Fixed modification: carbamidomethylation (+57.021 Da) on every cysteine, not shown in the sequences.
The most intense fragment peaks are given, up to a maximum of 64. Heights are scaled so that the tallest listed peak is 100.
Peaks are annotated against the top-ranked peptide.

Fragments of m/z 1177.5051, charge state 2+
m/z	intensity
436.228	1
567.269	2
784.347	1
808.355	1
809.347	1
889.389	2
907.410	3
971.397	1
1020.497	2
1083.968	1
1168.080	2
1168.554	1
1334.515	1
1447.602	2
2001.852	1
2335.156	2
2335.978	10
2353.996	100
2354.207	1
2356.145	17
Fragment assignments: parent (2353.996), b8 (907.410), y13 (1447.602), y5 (567.269), b8-H2O (889.389), b9 (1020.497), y4 (436.228), y12 (1334.515), b7 (808.355), y9 (971.397), b18-CH4SO (2001.852)
First choice: TSYNLNDVLSEM(+15.99)GMTDMFGGR, fairly confident
Elemental formula: C97H152N26O36S3
Calculated mass: 2353.0025 Da
Precursor mass error: -2.9 ppm
From protein: Thyroxine-binding globulin (LOC116057271, A0A8D0AQL3)
Residues: 330-350
Measured neutral mass: 2352.996 Da
Residues whose order the peaks leave open: T1-D7, S10-M12, G13-D16, F18-R21

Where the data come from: Protease: trypsin. The data come from timsTOF Pro.